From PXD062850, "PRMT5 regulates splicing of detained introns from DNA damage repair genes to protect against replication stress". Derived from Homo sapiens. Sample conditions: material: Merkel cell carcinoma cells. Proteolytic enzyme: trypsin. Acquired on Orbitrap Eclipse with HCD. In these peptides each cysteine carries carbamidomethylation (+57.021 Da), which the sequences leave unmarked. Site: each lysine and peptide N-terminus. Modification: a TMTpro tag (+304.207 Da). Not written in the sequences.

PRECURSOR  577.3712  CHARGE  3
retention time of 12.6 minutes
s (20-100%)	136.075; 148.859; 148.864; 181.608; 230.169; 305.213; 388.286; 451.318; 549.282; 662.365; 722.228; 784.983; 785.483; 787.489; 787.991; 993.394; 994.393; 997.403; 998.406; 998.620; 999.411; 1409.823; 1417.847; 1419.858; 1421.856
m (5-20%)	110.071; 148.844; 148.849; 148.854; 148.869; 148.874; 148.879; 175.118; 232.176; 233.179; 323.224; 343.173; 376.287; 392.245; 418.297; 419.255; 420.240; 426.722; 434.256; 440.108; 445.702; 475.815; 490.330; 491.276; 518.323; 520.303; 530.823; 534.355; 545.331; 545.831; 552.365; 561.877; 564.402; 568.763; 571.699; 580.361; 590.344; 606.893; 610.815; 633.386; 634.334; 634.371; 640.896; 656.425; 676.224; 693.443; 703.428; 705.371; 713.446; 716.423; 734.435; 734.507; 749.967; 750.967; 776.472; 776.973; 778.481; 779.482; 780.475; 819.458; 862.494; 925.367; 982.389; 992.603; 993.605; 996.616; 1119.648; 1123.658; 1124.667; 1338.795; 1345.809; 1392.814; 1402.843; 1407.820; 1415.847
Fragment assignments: y1 +K (451.318), y2 +E (580.361), y3 +L (693.443), y4 +S (780.475), y5++ +K (606.893), y6++ +V (656.425), b1 +N (419.255), b2 +V (518.323), b3++ +K (475.815), a2 (490.330), p-NH3+++ (571.699), tag ion (305.213)
Best match: NVKSLEK, probability 90%
Formula: C59[13C]21H139N13[15N]6O21 | Mass error: -0.1 ppm | Matched intensity: 14% | Bonds covered: 6 of 6 | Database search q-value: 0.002 | Source protein: Small ribosomal subunit protein uS10 (RPS20, P60866) | Position in protein: 28-34 | Species: Homo sapiens | Neutral mass: 1729.092 Da